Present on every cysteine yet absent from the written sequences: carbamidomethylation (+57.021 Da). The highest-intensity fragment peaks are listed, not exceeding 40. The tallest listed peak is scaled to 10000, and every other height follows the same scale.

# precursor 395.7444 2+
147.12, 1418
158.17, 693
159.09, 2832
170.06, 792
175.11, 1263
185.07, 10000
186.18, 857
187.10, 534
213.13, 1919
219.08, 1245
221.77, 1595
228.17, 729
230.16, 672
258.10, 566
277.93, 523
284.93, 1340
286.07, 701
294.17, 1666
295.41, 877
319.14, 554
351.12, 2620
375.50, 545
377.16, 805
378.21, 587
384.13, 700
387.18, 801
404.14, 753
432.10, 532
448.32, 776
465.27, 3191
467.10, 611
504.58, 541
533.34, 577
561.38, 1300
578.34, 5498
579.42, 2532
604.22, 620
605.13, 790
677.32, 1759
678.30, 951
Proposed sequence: LVINGFK, 99%
Modified residues: none; Formula: C38H63N9O9; Calculated mass: 789.4749 Da; Precursor error: -0.8 ppm; Bonds covered: 6 of 6; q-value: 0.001; Protein match: Peptidase M16 inactive domain protein (HMPREF0389_00298, D6GRU2); Protein positions: 355-361; Species: Filifactor alocis
Peak labels:
147.12, 1418 <y1+>
158.17, 693 <n/a>
159.09, 2832 <n/a>
170.06, 792 <n/a>
175.11, 1263 <n/a>
185.07, 10000 <a2+>
186.18, 857 <n/a>
187.10, 534 <n/a>
213.13, 1919 <b2+>
219.08, 1245 <n/a>
221.77, 1595 <n/a>
228.17, 729 <n/a>
230.16, 672 <n/a>
258.10, 566 <n/a>
277.93, 523 <n/a>
284.93, 1340 <n/a>
286.07, 701 <n/a>
294.17, 1666 <y2+>
295.41, 877 <n/a>
319.14, 554 <n/a>
351.12, 2620 <y3+>
375.50, 545 <n/a>
377.16, 805 <n/a>
378.21, 587 <n/a>
384.13, 700 <n/a>
387.18, 801 <n/a>
404.14, 753 <n/a>
432.10, 532 <n/a>
448.32, 776 <n/a>
465.27, 3191 <y4+>
467.10, 611 <n/a>
504.58, 541 <n/a>
533.34, 577 <n/a>
561.38, 1300 <y5-NH3+>
578.34, 5498 <y5+>
579.42, 2532 <y5+ 13C>
604.22, 620 <n/a>
605.13, 790 <n/a>
677.32, 1759 <y6+>
678.30, 951 <y6+ 13C>

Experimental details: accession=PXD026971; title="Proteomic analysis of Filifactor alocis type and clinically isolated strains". Sampled organism(s): Filifactor alocis. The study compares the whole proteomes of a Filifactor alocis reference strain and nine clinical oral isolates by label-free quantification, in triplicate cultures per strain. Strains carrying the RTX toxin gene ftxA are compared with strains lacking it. Recorded for this sample: material: cells; medium: fastidious anaerobe agar; time: 3 days; extract: tryptic digest (PreOmics iST). Protease used: trypsin. Fragmentation was carried out by HCD, with Orbitrap Fusion as the instrument. MS2 resolution: low (0.5 m/z tolerance).